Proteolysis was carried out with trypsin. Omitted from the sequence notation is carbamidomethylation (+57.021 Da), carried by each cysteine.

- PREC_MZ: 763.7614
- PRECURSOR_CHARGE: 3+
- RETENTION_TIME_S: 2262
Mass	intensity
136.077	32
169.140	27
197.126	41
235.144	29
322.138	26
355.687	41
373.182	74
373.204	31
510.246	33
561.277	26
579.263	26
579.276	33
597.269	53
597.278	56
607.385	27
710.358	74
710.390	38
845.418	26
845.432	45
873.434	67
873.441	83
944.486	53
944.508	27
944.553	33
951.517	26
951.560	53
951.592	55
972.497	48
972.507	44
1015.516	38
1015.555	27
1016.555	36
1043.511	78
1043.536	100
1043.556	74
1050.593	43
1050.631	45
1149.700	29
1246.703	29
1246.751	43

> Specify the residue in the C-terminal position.
Lysine (K).

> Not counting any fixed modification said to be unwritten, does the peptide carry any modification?
Modifications to report: none.

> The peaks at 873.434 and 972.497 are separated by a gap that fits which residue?
Gap 99.063: valine (V), residue mass 99.068.

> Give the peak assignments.
136.08 → imm(Y)
355.69 → b6++
373.18 → b3
510.25 → b4
579.26 → b5-H2O
597.28 → b5
607.39 → y5
710.36 → b6
845.43 → a7
873.43 → b7
944.51 → a8
951.56 → y9
972.50 → b8
1015.56 → b19++
1016.56 → y19++
1043.54 → b9
1050.63 → y10
1149.70 → y11
1246.75 → y12

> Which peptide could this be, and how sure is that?
RTDHSLYVAPVVGTVSSFLLK
Confidence: 0.99

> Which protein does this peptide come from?
Crystaline entomocidal protoxin (U5KRM9), residues 43 to 63; the same sequence is also encoded elsewhere (other genes: 8).

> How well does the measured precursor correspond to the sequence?
Against the calculated m/z of 763.7582, the error is +4.1 ppm.

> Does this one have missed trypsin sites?
missed=1; after R1.